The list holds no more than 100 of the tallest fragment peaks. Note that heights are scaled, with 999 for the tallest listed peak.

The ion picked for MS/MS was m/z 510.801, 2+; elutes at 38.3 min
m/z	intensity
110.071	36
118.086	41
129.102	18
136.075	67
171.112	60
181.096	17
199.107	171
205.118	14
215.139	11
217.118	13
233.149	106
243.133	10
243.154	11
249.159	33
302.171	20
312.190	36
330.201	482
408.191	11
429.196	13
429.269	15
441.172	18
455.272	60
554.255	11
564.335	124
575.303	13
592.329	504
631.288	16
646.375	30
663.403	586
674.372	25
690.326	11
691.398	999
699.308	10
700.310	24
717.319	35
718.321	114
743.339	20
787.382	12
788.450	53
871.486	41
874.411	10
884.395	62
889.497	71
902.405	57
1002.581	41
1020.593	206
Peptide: RLGQHVPTL
Match probability: 99%
PTMs: none
Backbone bonds with an ion: 5 of 8
Fragment ions:
m/z 233.149: y2
m/z 330.201: y3
m/z 429.269: y4
m/z 455.272: b4
m/z 592.329: b5
m/z 691.398: b6
m/z 788.450: b7
m/z 889.497: b8
m/z 215.139: y2-H2O
m/z 312.190: y3-H2O
m/z 575.303: b5-NH3
m/z 674.372: b6-NH3
m/z 871.486: b8-H2O
m/z 564.335: a5
m/z 663.403: a6
m/z 1020.593: p
m/z 171.112: LG internal
m/z 181.096: PT-H2O internal
m/z 199.107: PT internal
m/z 110.071: imm(H)

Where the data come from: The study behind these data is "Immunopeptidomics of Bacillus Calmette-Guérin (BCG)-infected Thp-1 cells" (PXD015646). Conditions of this sample: organism: Homo sapiens infected with Mycobacterium bovis BCG; strain: THP-1; material: macrophage-like cells (PMA-differentiated); treatment: infection with BCG-GFP; extract: HLA class I-bound peptides (W6/32 immunoprecipitation); fraction: pooled odd HPLC fractions. The analysis was done without digesting the sample with a protease. Run on Orbitrap Fusion Lumos.